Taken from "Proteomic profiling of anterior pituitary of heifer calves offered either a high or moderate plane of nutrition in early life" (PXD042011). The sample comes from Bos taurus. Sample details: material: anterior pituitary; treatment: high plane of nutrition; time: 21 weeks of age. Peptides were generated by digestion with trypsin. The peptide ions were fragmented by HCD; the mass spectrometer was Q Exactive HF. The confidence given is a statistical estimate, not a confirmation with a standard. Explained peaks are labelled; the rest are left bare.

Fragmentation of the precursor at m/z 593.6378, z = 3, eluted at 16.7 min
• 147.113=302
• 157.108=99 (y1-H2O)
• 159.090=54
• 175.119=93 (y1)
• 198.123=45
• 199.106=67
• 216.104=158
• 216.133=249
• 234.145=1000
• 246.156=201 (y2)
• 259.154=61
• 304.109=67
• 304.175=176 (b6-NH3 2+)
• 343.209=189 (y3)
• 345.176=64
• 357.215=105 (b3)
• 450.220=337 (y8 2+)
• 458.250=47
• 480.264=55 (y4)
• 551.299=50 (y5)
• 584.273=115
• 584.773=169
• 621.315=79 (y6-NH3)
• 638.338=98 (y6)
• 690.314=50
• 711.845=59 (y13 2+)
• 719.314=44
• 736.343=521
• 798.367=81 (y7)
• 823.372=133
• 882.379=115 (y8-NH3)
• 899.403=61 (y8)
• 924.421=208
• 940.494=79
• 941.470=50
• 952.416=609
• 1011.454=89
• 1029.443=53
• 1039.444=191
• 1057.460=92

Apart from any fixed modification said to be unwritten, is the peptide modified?
Yes, it is modified: carbamidomethylation on C10.

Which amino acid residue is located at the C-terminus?
Arginine (R)

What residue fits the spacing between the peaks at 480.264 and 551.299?
A gap of 71.035 fits alanine (A), residue mass 71.037.

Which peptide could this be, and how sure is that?
1) KLDPLGQQTC(cam)SAHPAR (near certain, 99%)
Further peaks fit a co-eluting peptide: RFPGYDSESK [z=2] - y1 147.113, y2 234.145, b4 458.250, b6 736.343, b7 823.372, b8 952.416, b9 1039.444